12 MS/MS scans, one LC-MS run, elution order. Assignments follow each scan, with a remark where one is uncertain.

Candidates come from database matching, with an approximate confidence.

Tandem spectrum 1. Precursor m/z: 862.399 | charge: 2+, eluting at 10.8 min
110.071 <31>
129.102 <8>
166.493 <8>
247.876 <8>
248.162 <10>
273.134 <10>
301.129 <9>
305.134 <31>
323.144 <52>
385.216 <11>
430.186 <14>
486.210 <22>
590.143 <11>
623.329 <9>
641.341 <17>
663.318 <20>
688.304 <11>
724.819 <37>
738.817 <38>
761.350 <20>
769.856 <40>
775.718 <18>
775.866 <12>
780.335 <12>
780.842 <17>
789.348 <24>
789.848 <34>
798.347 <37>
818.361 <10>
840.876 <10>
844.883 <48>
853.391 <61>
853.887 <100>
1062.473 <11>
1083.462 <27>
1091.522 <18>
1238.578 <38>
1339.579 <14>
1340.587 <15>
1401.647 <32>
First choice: GQHYFGQKDQQHTK with a sodium ion in place of a proton (+21.982 Da) (unlocalised) (prob. 0.90)
Explained peaks:
248.162 → y2
385.216 → y3
641.341 → y5
1091.522 → y9
1238.578 → y10
1401.647 → y11
769.856 → y12^2
323.144 → b3
486.210 → b4
818.361 → b7
1083.462 → b9
1339.579 → b11
738.817 → b12^2
789.348 → b13^2
129.102 → y1-H2O
623.329 → y5-H2O
761.350 → y12-NH3^2
305.134 → b3-H2O
780.335 → b13-H2O^2
780.842 → b13-NH3^2
853.391 → p-H2O^2
853.887 → p-NH3^2
273.134 → int(HY-CO)
301.129 → int(HY)
110.071 → imm H
789.848 → b13^2+i
1340.587 → b11+i

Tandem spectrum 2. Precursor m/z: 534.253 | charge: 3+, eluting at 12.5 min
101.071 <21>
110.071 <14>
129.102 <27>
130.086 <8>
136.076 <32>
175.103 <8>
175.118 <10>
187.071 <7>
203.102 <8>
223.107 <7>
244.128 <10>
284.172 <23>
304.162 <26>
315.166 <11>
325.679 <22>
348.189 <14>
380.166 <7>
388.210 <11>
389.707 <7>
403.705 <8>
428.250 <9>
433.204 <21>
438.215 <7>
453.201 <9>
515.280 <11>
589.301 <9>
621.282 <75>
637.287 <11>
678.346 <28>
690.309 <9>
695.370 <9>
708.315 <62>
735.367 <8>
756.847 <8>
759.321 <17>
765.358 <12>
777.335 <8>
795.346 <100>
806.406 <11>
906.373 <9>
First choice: AN(+0.98)KISYQSSSTEER (prob. 0.99)
PTMs: deamidation on N2; Monoisotopic mass: 1599.7376 Da; Residues whose order the peaks leave open: S10-T11
Explained peaks:
175.118 → y1
304.162 → y2
433.204 → y3
621.282 → y5
708.315 → y6
795.346 → y7
765.358 → y13^2
187.071 → b2
315.166 → b3
428.250 → b4
515.280 → b5
678.346 → b6
806.406 → b7
403.705 → b7^2
690.309 → y6-H2O
777.335 → y7-H2O
906.373 → y8-NH3
453.201 → y8-H2O^2
756.847 → y13-NH3^2
438.215 → b8-H2O^2
244.128 → int(N(+0.98)K)
101.071 → imm Q
136.076 → imm Y

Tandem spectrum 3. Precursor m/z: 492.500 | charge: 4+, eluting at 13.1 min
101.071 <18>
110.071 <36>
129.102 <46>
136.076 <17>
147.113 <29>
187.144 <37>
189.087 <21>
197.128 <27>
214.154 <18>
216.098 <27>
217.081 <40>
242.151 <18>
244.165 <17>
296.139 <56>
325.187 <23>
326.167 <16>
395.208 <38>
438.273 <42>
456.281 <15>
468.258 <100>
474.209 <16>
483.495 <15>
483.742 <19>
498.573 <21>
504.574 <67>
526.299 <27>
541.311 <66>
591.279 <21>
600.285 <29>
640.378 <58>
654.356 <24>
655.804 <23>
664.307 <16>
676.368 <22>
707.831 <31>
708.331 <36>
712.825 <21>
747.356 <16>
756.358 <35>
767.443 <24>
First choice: QITIPSQEQEHSQ(+0.98)KANK (prob. 0.40); else QITIPSQEQEHSQKAN(+0.98)K (prob. 0.40); else QITIPSQEQ(+0.98)EHSQKANK (prob. 0.05); else another sequence or form (prob. 0.15)
The fragments leave the site open.
Explained peaks under the best match:
147.113 → y1
676.368 → y6
600.285 → y10^2
707.831 → y12^2
756.358 → y13^2
504.574 → y13^3
242.151 → b2
456.281 → b4
129.102 → y1-H2O
591.279 → y10-H2O^2
655.804 → y11-NH3^2
747.356 → y13-H2O^2
325.187 → b3-H2O
326.167 → b3-NH3
438.273 → b4-H2O
101.071 → a1
214.154 → a2
189.087 → int(SQ(+0.98)-CO)
216.098 → int(SQ)
217.081 → int(SQ(+0.98))
110.071 → imm H
708.331 → y12^2+i

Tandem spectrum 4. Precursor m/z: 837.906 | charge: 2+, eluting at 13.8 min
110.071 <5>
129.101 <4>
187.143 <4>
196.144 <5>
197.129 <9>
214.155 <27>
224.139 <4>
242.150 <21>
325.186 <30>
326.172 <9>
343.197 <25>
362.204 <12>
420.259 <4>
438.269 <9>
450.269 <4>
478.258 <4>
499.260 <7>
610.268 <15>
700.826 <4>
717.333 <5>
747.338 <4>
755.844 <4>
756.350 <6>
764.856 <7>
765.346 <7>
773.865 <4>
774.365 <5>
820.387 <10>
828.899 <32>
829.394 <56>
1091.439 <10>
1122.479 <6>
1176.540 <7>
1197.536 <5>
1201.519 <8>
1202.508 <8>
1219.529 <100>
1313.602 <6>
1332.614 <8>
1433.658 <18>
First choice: QITIPSQEQEHSQK plus a sodium ion in place of a proton (+21.982 Da), site not determined (prob. 0.90)
Explained peaks:
362.204 → y3
499.260 → y4
1122.479 → y9
1219.529 → y10
610.268 → y10^2
1332.614 → y11
1433.658 → y12
717.333 → y12^2
773.865 → y13^2
242.150 → b2
343.197 → b3
1176.540 → b10
1313.602 → b11
700.826 → b12^2
764.856 → b13^2
129.101 → y1-H2O
1201.519 → y10-H2O
1202.508 → y10-NH3
224.139 → b2-H2O
325.186 → b3-H2O
326.172 → b3-NH3
438.269 → b4-H2O
755.844 → b13-H2O^2
214.155 → a2
828.899 → p-H2O^2
829.394 → p-NH3^2
110.071 → imm H
756.350 → b13-H2O^2+i
774.365 → y13^2+i

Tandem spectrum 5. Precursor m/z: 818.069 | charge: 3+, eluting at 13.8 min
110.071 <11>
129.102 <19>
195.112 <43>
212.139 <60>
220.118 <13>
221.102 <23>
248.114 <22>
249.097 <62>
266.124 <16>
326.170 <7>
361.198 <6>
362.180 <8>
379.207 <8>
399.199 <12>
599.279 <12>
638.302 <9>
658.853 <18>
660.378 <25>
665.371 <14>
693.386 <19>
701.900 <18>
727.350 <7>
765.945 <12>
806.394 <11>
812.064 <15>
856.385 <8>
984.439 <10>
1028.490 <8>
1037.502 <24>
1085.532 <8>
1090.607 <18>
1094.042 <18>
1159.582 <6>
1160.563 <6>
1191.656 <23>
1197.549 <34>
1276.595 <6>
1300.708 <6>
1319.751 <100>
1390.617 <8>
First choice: QHLGGSQQLLN(+0.98)YKQEGRDHDK (prob. 0.80); else another sequence or form (prob. 0.20)
Explained peaks:
399.199 → y3
727.350 → y6
856.385 → y7
984.439 → y8
638.302 → y10^2
1390.617 → y11
1037.502 → y18^2
1094.042 → y19^2
266.124 → b2
379.207 → b3
129.102 → y1-H2O
1028.490 → y18-H2O^2
1085.532 → y19-NH3^2
248.114 → b2-H2O
249.097 → b2-NH3
361.198 → b3-H2O
362.180 → b3-NH3
1159.582 → b11-H2O
1160.563 → b11-NH3
812.064 → p-H2O^3
110.071 → imm H

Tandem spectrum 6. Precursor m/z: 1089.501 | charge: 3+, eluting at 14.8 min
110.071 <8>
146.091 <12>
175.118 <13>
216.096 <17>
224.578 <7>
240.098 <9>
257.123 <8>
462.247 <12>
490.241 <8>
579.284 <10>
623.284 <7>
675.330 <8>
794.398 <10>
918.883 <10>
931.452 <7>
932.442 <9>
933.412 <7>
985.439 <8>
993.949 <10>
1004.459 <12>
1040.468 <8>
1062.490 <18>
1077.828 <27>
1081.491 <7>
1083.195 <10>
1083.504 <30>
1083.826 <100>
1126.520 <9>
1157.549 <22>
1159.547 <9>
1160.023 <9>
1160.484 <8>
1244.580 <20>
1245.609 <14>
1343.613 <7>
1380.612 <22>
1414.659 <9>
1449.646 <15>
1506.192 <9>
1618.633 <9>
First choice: QQLHGQEQGHHGQEEQ(+0.98)GLSPEHVEVYER (prob. 0.45); else QQLHGQEQGHHGQ(+0.98)EEQGLSPEHVEVYER (prob. 0.35); else another sequence or form (prob. 0.20)
The fragments leave the site open.
Explained peaks under the best match:
175.118 → y1
794.398 → y6
931.452 → y7
1157.549 → y9
579.284 → y9^2
1244.580 → y10
993.949 → y17^2
1062.490 → y18^2
1380.612 → y24^2
257.123 → b2
985.439 → y17-NH3^2
1343.613 → y23-NH3^2
240.098 → b2-NH3
490.241 → b4-NH3
675.330 → b6-NH3
1126.520 → b10-NH3
1160.023 → b21-NH3^2
1083.504 → p-H2O^3
1083.826 → p-NH3^3
110.071 → imm H

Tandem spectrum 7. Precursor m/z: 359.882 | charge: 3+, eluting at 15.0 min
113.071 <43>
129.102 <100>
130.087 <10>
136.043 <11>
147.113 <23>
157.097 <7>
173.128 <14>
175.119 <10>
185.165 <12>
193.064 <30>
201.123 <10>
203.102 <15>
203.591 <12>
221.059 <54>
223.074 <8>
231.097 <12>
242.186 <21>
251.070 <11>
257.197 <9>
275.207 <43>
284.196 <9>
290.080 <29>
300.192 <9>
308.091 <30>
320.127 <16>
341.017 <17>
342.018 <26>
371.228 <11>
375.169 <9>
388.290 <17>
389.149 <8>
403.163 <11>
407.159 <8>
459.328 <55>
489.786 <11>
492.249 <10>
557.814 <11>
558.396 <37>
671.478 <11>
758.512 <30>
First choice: VGM(+31.99)SLVALKK (prob. 0.90)
PTMs: dioxidation on M3; Monoisotopic mass: 1076.6264 Da; Residues whose order the peaks leave open: none
Explained peaks:
147.113 → y1
275.207 → y2
388.290 → y3
459.328 → y4
558.396 → y5
671.478 → y6
758.512 → y7
489.786 → y9^2
157.097 → b2
320.127 → b3
407.159 → b4
130.087 → y1-NH3
257.197 → y2-H2O
389.149 → b4-H2O
129.102 → a2
173.128 → int(SL-CO)
193.064 → int(GM(+31.99)-CO)
201.123 → int(SL)
221.059 → int(GM(+31.99))
223.074 → int(M(+31.99)S-CO)
242.186 → int(LK)
251.070 → int(M(+31.99)S)
284.196 → int(LVA)
290.080 → int(GM(+31.99)S-H2O)
300.192 → int(SLV)
308.091 → int(GM(+31.99)S)
371.228 → int(SLVA)

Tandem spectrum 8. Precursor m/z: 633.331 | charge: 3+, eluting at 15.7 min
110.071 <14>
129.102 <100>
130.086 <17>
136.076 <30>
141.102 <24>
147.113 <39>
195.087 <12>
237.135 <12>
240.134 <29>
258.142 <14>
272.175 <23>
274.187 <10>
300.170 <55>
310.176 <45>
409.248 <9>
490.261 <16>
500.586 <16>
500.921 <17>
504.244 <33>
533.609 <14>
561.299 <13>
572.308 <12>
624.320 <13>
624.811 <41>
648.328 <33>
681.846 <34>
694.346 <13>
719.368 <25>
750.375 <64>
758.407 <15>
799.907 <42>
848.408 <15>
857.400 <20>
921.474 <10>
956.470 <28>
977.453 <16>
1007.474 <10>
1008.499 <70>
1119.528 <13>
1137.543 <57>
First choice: LWVHGLSKEQ(+0.98)ASASGAQK (prob. 0.99)
PTMs: deamidation on Q10; Monoisotopic mass: 1896.9694 Da; Residues whose order the peaks leave open: L1-W2, G5-K8, S14-Q17
Explained peaks:
147.113 → y1
490.261 → y5
561.299 → y6
648.328 → y7
719.368 → y8
848.408 → y9
977.453 → y10
681.846 → y14^2
750.375 → y15^2
500.586 → y15^3
799.907 → y16^2
533.609 → y16^3
300.170 → b2
129.102 → y1-H2O
130.086 → y1-NH3
258.142 → y2-NH3
272.175 → a2
110.071 → imm H
500.921 → y15^3+i

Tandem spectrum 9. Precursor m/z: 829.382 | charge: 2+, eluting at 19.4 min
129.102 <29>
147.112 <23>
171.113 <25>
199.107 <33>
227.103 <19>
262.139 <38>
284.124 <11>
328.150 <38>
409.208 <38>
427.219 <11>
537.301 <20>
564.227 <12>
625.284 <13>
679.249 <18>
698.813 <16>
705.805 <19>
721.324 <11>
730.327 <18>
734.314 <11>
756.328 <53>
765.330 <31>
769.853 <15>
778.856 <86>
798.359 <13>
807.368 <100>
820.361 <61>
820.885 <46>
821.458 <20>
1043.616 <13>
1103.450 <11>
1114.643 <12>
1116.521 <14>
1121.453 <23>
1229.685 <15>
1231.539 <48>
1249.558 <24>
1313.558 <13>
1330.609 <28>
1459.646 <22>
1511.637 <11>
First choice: TPEVDDEALEKFDK, carrying a sodium ion in place of a proton (+21.982 Da) at an undetermined site (prob. 0.90)
Explained peaks:
147.112 → y1
262.139 → y2
409.208 → y3
537.301 → y4
1116.521 → y9
1231.539 → y10
1330.609 → y11
1459.646 → y12
730.327 → y12^2
778.856 → y13^2
199.107 → b2
328.150 → b3
427.219 → b4
1121.453 → b10
1249.558 → b11
625.284 → b11^2
698.813 → b12^2
1511.637 → b13
756.328 → b13^2
129.102 → y1-H2O
721.324 → y12-H2O^2
769.853 → y13-H2O^2
1103.450 → b10-H2O
171.113 → a2
227.103 → int(PE)

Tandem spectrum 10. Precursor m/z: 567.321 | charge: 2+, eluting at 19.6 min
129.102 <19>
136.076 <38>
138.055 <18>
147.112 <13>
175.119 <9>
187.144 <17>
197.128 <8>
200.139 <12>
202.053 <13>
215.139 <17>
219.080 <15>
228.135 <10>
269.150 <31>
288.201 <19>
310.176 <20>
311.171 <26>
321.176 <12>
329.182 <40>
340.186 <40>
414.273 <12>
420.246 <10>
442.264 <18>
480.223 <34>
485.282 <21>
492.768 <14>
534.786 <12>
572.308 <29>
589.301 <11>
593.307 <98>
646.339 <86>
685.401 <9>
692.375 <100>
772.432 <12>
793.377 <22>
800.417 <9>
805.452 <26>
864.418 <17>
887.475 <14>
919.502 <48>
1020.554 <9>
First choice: LTNLVIAM(+31.99)AR (prob. 0.85); else another sequence or form (prob. 0.15)
PTMs: dioxidation on M8; Monoisotopic mass: 1132.6274 Da; Residues whose order the peaks leave open: A7-A9
Explained peaks:
175.119 → y1
480.223 → y4
593.307 → y5
692.375 → y6
805.452 → y7
919.502 → y8
1020.554 → y9
215.139 → b2
329.182 → b3
442.264 → b4
197.128 → b2-H2O
311.171 → b3-H2O
187.144 → a2
414.273 → a4
200.139 → int(NL-CO)
228.135 → int(NL)

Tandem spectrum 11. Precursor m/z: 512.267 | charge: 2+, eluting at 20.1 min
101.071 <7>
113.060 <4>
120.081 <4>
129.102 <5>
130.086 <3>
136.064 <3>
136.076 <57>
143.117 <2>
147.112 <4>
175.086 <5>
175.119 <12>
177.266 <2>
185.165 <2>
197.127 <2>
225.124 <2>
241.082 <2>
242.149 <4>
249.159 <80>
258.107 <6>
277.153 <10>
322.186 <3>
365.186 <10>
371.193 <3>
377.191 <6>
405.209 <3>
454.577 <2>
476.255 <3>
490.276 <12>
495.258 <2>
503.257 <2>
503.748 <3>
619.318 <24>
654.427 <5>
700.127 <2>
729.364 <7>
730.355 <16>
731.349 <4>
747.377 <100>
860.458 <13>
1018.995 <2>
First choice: YIQELW(+15.99)R (prob. 0.90)
PTMs: oxidation on W6; Monoisotopic mass: 1022.5185 Da; Residues whose order the peaks leave open: none
Explained peaks:
175.119 → y1
377.191 → y2
490.276 → y3
619.318 → y4
747.377 → y5
860.458 → y6
277.153 → b2
405.209 → b3
729.364 → y5-H2O
730.355 → y5-NH3
365.186 → y5-H2O^2
249.159 → a2
503.257 → p-H2O^2
503.748 → p-NH3^2
242.149 → int(IQ)
258.107 → int(QE)
371.193 → int(IQE)
101.071 → imm Q
136.076 → imm Y

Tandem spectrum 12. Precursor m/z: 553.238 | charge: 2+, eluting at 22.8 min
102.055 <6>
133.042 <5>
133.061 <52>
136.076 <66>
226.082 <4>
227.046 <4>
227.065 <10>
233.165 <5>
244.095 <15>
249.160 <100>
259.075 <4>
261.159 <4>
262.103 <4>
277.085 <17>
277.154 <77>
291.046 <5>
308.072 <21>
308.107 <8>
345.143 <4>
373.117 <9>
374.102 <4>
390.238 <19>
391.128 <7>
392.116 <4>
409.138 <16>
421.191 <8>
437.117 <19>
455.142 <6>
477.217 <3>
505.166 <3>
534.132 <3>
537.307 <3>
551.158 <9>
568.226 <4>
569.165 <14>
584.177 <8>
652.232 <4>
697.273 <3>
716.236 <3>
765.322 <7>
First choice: YLLFC(+57.02)M(+15.99)EN (prob. 0.99)
PTMs: carbamidomethylation on C5 and oxidation on M6; Monoisotopic mass: 1104.4620 Da; Residues whose order the peaks leave open: Y1-L2
Explained peaks:
133.061 → y1
262.103 → y2
409.138 → y3
569.165 → y4
716.236 → y5
277.154 → b2
390.238 → b3
537.307 → b4
244.095 → y2-H2O
391.128 → y3-H2O
392.116 → y3-NH3
551.158 → y4-H2O
765.322 → y6-CH4SO
249.160 → a2
233.165 → int(LF-CO)
259.075 → int(M(+15.99)E-H2O)
261.159 → int(LF)
277.085 → int(M(+15.99)E)
308.072 → int(C(+57.02)M(+15.99))
308.107 → int(FC(+57.02))
421.191 → int(LFC(+57.02))
437.117 → int(C(+57.02)M(+15.99)E)
455.142 → int(FC(+57.02)M(+15.99))
568.226 → int(LFC(+57.02)M(+15.99))
102.055 → imm E
133.042 → imm C(cam)
136.076 → imm Y

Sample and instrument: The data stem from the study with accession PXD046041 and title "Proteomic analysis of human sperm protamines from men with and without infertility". Sampled organism(s): Homo sapiens. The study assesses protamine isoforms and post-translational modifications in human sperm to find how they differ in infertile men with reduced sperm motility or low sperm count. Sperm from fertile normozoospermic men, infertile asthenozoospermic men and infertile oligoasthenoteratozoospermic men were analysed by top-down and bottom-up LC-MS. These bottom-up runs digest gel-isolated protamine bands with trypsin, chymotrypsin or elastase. Sample conditions: material: sperm; extract: acid-extracted protamines, gel bands of protamine 1 and 2. The proteins underwent trypsin digestion. Measured on Orbitrap Fusion Lumos.